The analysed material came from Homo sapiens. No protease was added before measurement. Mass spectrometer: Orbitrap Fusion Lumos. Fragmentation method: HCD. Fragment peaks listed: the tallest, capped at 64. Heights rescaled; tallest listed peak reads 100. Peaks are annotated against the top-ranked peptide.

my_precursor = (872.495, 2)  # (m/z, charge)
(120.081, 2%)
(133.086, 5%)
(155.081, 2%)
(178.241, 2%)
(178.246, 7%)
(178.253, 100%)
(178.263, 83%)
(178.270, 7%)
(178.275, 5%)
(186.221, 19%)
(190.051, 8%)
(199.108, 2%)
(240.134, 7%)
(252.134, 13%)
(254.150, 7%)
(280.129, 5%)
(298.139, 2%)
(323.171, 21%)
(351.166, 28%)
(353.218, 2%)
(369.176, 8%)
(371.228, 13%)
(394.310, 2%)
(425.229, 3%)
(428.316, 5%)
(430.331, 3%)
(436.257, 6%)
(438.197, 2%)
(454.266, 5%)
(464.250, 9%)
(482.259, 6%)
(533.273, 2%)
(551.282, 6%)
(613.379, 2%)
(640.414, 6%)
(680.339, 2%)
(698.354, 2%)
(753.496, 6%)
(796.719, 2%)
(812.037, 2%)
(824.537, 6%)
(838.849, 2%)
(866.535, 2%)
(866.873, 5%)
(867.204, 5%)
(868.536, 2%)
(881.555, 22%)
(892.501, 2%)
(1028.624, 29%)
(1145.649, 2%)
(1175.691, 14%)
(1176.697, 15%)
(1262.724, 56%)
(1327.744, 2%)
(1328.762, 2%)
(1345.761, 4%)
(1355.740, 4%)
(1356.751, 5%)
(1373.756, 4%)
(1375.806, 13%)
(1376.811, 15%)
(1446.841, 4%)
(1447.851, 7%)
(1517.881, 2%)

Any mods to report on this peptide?
No reportable modification.

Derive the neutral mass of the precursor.
1742.975 Da, found by subtracting 1.00728 from the m/z and multiplying the difference by 2.

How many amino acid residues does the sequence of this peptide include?
It contains 17 residues.

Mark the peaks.
y4 = 371.228, y6 = 640.414, y7 = 753.496, y8 = 824.537, y9 = 881.555, y10 = 1028.624, y11 = 1175.691, y12 = 1262.724, y13 = 1375.806, y14 = 1446.841, y15 = 1517.881, b3 = 298.139, b4 = 369.176, b5 = 482.259, b13 = 1373.756, y4-H2O = 353.218, b3-H2O = 280.129, b4-H2O = 351.166, b5-H2O = 464.250, b6-H2O = 551.282, b7-H2O = 698.354, b13-H2O = 1355.740, a2 = 199.108, a5 = 454.266, a13 = 1345.761, int. PAA = 240.134, int. PGV = 254.150, immonium F = 120.081, y11 13C = 1176.697, b13-H2O 13C = 1356.751, y13 13C = 1376.811, y14 13C = 1447.851

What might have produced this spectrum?
EPAAISFFGALRIPGVV [0.99]

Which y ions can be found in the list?
y4, y6, y7, y8, y9, y10, y11, y12, y13, y14 and y15.